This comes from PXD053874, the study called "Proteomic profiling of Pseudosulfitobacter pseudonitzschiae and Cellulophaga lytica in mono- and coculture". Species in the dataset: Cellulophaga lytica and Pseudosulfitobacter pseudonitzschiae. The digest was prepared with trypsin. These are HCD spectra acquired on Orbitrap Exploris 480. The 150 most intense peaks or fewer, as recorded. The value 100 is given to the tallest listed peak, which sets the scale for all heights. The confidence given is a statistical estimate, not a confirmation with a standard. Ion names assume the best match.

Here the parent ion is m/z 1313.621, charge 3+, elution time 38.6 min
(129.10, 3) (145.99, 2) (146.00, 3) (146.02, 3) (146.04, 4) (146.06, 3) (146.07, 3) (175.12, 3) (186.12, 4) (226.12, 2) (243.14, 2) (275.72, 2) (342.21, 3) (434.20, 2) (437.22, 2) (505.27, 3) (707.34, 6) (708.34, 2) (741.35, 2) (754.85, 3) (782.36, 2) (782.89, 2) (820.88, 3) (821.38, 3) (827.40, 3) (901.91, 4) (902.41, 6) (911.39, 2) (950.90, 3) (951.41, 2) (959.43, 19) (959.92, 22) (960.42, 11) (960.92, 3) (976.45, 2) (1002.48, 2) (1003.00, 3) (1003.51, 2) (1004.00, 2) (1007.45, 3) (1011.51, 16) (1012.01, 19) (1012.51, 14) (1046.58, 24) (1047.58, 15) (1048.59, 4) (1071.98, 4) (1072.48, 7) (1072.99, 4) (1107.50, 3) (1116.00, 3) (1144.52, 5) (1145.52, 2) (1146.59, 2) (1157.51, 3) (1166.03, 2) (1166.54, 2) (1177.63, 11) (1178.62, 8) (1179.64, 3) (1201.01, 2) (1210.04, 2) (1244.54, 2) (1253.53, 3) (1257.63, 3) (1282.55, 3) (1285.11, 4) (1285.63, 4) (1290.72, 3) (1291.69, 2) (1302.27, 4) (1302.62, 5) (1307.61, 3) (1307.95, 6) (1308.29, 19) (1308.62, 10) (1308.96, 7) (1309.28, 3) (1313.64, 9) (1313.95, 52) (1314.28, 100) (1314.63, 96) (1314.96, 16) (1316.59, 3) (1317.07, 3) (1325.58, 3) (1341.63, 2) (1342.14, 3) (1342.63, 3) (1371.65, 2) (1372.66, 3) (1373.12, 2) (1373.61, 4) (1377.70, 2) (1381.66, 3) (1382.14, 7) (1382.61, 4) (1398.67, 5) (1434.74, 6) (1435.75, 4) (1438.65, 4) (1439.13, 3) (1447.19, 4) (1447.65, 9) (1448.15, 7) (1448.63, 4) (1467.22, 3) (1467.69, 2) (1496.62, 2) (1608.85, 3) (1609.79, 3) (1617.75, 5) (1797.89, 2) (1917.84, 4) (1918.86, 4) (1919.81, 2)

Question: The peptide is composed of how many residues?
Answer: Residue count: 34.

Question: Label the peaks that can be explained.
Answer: 175.12 [y1+] | 1046.58 [y8+] | 1177.63 [y9+] | 1290.72 [y10+] | 1434.74 [y12+] | 1608.85 [y14+] | 1011.51 [y18++] | 1341.63 [y23++] | 342.21 [b4+] | 505.27 [b5+] | 707.34 [b7+] | 1007.45 [b9+] | 1144.52 [b10+] | 1257.63 [b11+] | 1371.65 [b12+] | 754.85 [b13++] | 901.91 [b15++] | 1917.84 [b16+] | 959.43 [b16++] | 1071.98 [b18++] | 1166.03 [b20++] | 1003.00 [y18-NH3++] | 950.90 [b16-NH3++] | 1157.51 [b20-NH3++] | 1201.01 [b21-NH3++] | 1244.54 [b22-NH3++] | 1373.12 [b25-NH3++] | 1438.65 [b26-NH3++] | 129.10 [a2+] | 186.12 [a3+] | 1307.61 [precursor-H2O+++] | 226.12 [internal PQ] | 243.14 [internal GGK] | 708.34 [b7+ iso1] | 902.41 [b15++ iso1] | 951.41 [b16-NH3++ iso1] | 959.92 [b16++ iso1] | 960.42 [b16++ iso2] | 960.92 [b16++ iso3] | 1003.51 [y18-NH3++ iso1] | 1012.01 [y18++ iso1] | 1012.51 [y18++ iso2] | 1047.58 [y8+ iso1] | 1048.59 [y8+ iso2] | 1072.48 [b18++ iso1] | 1072.99 [b18++ iso2] | 1145.52 [b10+ iso1] | 1166.54 [b20++ iso1] | 1307.95 [precursor-H2O+++ iso1] | 1308.29 [precursor-H2O+++ iso2] | 1308.62 [precursor-H2O+++ iso3] | 1342.14 [y23++ iso1] | 1342.63 [y23++ iso2] | 1372.66 [b12+ iso1] | 1373.61 [b25-NH3++ iso1] | 1435.75 [y12+ iso1] | 1918.86 [b16+ iso1]

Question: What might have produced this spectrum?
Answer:
1. VGGKYSDNWHLNHMYDPQSTSSGSIMPAYQWLIR (almost certain, 99%)

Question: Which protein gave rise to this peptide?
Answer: cytochrome-c oxidase (Celly_2050, F0RE97, Cellulophaga lytica), residues 596 to 629.

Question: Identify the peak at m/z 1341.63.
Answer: The peak at m/z 1341.63 is y23++: the last 23 residues (NHMYDPQSTSSGSIMPAYQWLIR), charge 2+.

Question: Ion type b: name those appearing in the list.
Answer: b4, b5, b7, b9, b10, b11, b12, b13, b15, b16, b18 and b20.

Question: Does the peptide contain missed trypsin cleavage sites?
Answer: Yes; the enzyme missed 1, after K4.